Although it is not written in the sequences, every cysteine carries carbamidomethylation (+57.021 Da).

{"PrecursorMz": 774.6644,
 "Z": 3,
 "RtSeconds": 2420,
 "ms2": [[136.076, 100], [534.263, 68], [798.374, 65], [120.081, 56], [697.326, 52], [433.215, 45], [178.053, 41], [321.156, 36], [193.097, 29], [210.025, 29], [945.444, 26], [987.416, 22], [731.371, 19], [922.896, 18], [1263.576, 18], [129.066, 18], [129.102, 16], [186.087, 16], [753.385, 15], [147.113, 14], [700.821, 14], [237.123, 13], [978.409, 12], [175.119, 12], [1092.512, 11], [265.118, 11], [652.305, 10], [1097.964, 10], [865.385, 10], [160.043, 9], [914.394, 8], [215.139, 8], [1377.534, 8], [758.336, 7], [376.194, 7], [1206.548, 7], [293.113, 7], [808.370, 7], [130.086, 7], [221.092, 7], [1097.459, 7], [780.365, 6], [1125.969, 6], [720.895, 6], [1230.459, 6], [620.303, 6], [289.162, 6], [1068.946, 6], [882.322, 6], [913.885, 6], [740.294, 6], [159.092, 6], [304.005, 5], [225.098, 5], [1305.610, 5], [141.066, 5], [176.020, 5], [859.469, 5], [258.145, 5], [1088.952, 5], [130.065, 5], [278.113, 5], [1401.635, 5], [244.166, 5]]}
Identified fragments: 175.119 is y1 | 289.162 is y3 | 376.194 is y4 | 433.215 is y5 | 534.263 is y6 | 697.326 is y7 | 798.374 is y8 | 945.444 is y9 | 1092.512 is y10 | 1206.548 is y11 | 1263.576 is y12 | 700.821 is y13++ | 758.336 is y14++ | 865.385 is y16++ | 922.896 is y17++ | 987.416 is y18++ | 1068.946 is y19++ | 1097.459 is y20++ | 1125.969 is y21++ | 129.066 is b2 | 186.087 is b3 | 1230.459 is b12 | 1377.534 is b13 | 780.365 is y8-H2O | 913.885 is y17-H2O++ | 978.409 is y18-H2O++ | 1088.952 is y20-NH3++ | 193.097 is int GY-CO | 221.092 is int GY | 237.123 is int TY-CO | 265.118 is int TY | 278.113 is int GGY | 293.113 is int YE | 120.081 is immonium F | 136.076 is immonium Y | 914.394 is y17-H2O++ M+1 | 1097.964 is y20++ M+1
Proposed sequence: AGGYEDDVDHGNFFTYTGSGGR
Conf.: secure
Calculated monoisotopic mass: 2320.9621 Da; Matched intensity: 71%; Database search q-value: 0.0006; Source protein: E3 ubiquitin-protein ligase UHRF1 (UHRF1, Q96T88); Position in protein: 463-484; Species: Homo sapiens; Precursor neutral mass: 2320.971 Da; Residues the ladder does not order: D7-V8

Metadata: The sample originates from Homo sapiens. Conditions of this sample: material: oocyte (single cell); time: germinal vesicle stage; treatment: none (immature). Digest: trypsin. Which instrument and fragmentation? Q Exactive HF and HCD.